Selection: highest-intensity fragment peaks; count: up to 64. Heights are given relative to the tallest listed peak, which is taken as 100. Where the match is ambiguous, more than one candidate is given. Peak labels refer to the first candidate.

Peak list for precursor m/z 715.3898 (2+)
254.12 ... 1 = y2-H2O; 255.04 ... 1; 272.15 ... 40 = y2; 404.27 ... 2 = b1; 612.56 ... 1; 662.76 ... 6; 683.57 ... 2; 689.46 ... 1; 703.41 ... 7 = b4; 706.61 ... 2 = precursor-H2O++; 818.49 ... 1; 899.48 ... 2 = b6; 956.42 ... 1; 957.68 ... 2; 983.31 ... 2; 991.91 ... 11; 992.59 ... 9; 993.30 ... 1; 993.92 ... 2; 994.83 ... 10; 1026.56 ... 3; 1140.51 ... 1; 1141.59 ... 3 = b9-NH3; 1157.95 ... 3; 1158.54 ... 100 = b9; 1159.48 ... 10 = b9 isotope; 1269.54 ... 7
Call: (tmtpro)-VNGQPVGSDPR
Certainty: almost certain, 99%
Formula: C54[13C]7H101N17[15N]2O20; Monoisotopic mass: 1428.7646 Da; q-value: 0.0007; Source protein: MAGUK p55 subfamily member 2 (Mpp2, Q9WV34); Position in protein: 188-198; Neutral mass: 1428.765 Da; Stretches of unproven order: N2-Q4, P5-V6, G7-D9, P10-R11

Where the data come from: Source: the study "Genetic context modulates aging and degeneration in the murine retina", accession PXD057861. The sample analysed here came from Mus musculus. Recorded for this sample: material: retina; mixed conditions: nine mouse strains at 4, 12 and 18 months, both sexes, plus pooled carrier channel. Proteolysis was carried out with trypsin. Setup: Orbitrap Eclipse, CID. Fragment tolerance: 0.5 m/z.